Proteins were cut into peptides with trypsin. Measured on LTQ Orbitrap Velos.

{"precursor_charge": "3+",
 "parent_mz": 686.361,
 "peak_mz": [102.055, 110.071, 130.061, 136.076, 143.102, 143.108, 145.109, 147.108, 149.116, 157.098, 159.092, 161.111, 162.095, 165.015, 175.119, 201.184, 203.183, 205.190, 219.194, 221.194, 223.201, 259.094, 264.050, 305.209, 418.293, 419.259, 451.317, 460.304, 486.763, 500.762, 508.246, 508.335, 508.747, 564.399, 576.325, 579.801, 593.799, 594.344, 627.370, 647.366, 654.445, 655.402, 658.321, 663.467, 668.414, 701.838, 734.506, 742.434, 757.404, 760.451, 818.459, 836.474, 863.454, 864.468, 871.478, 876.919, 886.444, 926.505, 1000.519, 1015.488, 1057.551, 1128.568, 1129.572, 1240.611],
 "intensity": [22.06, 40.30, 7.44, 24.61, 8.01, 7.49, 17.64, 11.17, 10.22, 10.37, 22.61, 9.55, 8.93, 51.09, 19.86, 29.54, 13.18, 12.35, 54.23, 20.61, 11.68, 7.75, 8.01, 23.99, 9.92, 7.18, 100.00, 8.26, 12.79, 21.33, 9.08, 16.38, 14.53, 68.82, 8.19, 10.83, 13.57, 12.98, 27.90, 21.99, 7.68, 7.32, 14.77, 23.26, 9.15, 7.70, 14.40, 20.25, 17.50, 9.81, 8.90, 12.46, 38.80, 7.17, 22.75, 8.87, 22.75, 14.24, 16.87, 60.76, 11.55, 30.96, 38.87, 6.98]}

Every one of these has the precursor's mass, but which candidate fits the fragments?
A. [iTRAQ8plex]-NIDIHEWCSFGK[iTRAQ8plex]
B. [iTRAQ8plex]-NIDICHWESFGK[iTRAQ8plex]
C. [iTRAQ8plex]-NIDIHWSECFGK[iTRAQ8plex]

Candidate B: [iTRAQ8plex]-NIDICHWESFGK[iTRAQ8plex].

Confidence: 0.99
Ion assignments:
imm. E: 102.055
imm. H: 110.071
imm. W: 159.092
whole tag: 305.209
b1: 419.259
y1: 451.317
b6(2+): 500.762
y2: 508.335
b7(2+): 593.799
b3: 647.366
y3: 655.402
b8(2+): 658.321
b9(2+): 701.838
y4: 742.434
b4: 760.451
b5: 863.454
y5: 871.478
b6: 1000.519
y6: 1057.551